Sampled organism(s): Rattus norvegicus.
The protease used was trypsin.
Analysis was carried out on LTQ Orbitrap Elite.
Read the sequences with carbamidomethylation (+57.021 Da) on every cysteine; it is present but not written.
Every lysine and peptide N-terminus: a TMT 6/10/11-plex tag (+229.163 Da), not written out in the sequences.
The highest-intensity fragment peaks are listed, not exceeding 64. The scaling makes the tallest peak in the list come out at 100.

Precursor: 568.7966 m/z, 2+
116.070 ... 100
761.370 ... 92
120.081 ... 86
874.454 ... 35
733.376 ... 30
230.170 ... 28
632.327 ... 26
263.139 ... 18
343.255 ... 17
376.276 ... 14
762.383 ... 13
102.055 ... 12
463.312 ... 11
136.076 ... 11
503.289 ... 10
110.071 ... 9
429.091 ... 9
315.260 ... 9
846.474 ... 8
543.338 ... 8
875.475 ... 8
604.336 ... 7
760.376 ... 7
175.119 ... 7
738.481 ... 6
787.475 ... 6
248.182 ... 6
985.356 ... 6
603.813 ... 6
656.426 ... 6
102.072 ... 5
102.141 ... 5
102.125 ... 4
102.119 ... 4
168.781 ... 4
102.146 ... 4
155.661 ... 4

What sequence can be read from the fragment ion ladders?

From precursor m/z 568.7966 and charge 2+, the neutral mass comes to 1135.579 Da.

b ions in order from the N-terminus, measured from a proton (1.007):
b1 343.255: +342.248 = L/I with the terminal +229.16
b2 503.289: +160.034 = C(+57.02)
b3 632.327: +129.038 = E
b4 761.370: +129.043 = E
b5 874.454: +113.084 = L/I
Beyond the last b ion, up to the whole peptide (MH+, less water): 244.12 = possibly F + P, or L/I + M (order not shown)

Putting the steps together: LCEEL(244.12 Da). This is not a full sequence. Read L as L or I.

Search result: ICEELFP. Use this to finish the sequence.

244.12: FP, 244.121 by calculation
Whole peptide: calculated 1135.579 Da, measured 1135.579.

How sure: 99%
Peak annotations: 116.070 y1+ +P | 263.139 y2+ +F | 343.255 b1+ +I | 503.289 b2+ +C | 632.327 b3+ +E | 761.370 b4+ +E | 874.454 b5+ +L | 315.260 a1+ | 604.336 a3+ | 733.376 a4+ | 102.055 immonium E | 120.081 immonium F | 230.170 intact tag